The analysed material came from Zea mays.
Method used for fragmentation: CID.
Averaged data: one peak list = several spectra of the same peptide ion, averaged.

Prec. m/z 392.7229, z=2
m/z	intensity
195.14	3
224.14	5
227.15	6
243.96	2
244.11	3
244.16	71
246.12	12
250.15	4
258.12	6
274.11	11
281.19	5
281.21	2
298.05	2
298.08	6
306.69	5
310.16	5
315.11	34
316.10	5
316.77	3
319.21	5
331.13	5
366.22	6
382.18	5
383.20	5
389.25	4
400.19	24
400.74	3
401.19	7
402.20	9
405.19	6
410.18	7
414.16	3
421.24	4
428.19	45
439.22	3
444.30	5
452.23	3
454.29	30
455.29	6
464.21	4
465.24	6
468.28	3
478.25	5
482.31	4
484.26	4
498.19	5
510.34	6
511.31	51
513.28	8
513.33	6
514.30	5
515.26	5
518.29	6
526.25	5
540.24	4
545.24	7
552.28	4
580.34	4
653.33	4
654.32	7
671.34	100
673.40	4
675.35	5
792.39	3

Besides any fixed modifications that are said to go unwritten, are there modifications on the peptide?
Yes. The peptide carries the following: carbamidomethylation on C2.

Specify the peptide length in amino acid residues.
Peptide length = 7 residues.

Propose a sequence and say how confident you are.
LC[+57.0215]GPLPK
Estimated confidence: 99%
Close rivals: nothing close

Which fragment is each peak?
671.34 → y6
244.16 → y2
511.31 → y5
428.19 → b4
315.11 → C[+57.0215]GP internal
454.29 → y4
400.19 → a4
246.12 → a2
274.11 → b2
654.32 → y6-17
401.19 → a4 isotope
410.18 → b4-18
331.13 → b3